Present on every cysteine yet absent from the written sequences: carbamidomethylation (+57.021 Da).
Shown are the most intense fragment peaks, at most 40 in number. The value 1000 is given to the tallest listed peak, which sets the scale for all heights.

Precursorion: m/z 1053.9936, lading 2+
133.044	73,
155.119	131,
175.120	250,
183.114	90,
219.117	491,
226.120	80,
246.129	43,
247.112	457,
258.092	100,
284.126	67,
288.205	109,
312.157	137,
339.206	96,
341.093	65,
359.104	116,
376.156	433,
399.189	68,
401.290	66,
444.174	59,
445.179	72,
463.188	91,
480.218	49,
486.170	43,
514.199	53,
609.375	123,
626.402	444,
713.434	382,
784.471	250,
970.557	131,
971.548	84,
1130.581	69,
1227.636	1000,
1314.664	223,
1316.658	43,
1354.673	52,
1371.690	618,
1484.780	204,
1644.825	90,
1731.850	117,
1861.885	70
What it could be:
1. M[Oxidation]VESCLGSPCWASPQLLR (confident)
Modified residues: oxidation on M1 | Chemical formula: C89H143N25O28S3 | Theoretical neutral mass: 2105.9697 Da | Error: +1.4 ppm | Matched intensity: 88% | Residues whose order the peaks leave open: M1-V2, P14-Q15
What each peak is: 133.044 = immonium C(cam), 175.120 = y1, 183.114 = b2-CH4SO, 219.117 = a2, 226.120 = internal-PQ, 247.112 = b2, 258.092 = internal-PC, 288.205 = y2, 312.157 = b3-CH4SO, 339.206 = internal-PQL, 376.156 = b3, 399.189 = b4-CH4SO, 401.290 = y3, 444.174 = internal-PCW, 445.179 = b4-H2O, 463.188 = b4, 609.375 = y5-NH3, 626.402 = y5, 713.434 = y6, 784.471 = y7, 970.557 = y8, 1130.581 = y9, 1227.636 = y10, 1314.664 = y11, 1354.673 = y12-NH3, 1371.690 = y12, 1484.780 = y13, 1731.850 = y15

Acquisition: Sampled organism(s): Homo sapiens. Sample conditions: material: BCL6 immunocomplex gel band; extract: BCL6 immunoprecipitation, in-gel trypsin digest; treatment: bait: BCL6. enzyme=trypsin. Instrument and fragmentation method: Orbitrap Fusion Lumos, HCD.